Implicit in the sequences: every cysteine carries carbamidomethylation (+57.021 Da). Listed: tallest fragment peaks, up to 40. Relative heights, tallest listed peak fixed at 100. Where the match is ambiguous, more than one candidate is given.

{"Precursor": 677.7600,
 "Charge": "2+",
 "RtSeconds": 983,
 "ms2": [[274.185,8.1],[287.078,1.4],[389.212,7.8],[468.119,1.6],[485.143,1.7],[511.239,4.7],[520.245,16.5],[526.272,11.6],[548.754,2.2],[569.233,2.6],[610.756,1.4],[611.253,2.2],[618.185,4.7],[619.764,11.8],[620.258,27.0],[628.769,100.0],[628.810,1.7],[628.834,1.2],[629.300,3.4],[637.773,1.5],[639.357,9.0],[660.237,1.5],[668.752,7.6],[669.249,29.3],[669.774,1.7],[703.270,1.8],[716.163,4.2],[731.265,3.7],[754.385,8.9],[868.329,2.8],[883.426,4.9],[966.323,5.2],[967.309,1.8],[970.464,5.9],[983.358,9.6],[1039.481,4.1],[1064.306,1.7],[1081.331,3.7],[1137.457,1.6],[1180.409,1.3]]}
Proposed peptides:
1) CGS(ph)SEDLHDVR: good, 95%
Elemental formula: C49H80N17O24PS
Calculated mass: 1353.5020 Da
Share of listed intensity explained: 78%
Bond coverage: 9 of 10
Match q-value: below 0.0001
Protein match: Isoform 2 of Hepatoma-derived growth factor-related protein 2 (HDGFL2, Q7Z4V5-2)
Organism: Homo sapiens
Neutral mass: 1353.505 Da
Stretches of unproven order: C1-G2
Matched peaks: y2 274.185 | b3-H3PO4 287.078 | y3 389.212 | y9-H3PO4^2+ 520.245 | y4 526.272 | y10-H3PO4^2+ 548.754 | y9^2+ 569.233 | b6-H3PO4 618.185 | p-H3PO4^2+ 628.769 | y5 639.357 | p-H2O^2+ 668.752 | p-NH3^2+ 669.249 | b6 716.163 | b7-H3PO4 731.265 | y6 754.385 | b8-H3PO4 868.329 | y7 883.426 | y8 970.464 | b9-H3PO4 983.358 | y9-H3PO4 1039.481 | b9 1081.331 | y9 1137.457 | b10 1180.409

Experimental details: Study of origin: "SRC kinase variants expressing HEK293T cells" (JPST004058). This sample is of Homo sapiens origin. Sample details: strain: HEK293T; material: cell lysate; extract: TiO2 phosphopeptide enrichment. Digestion enzyme: trypsin.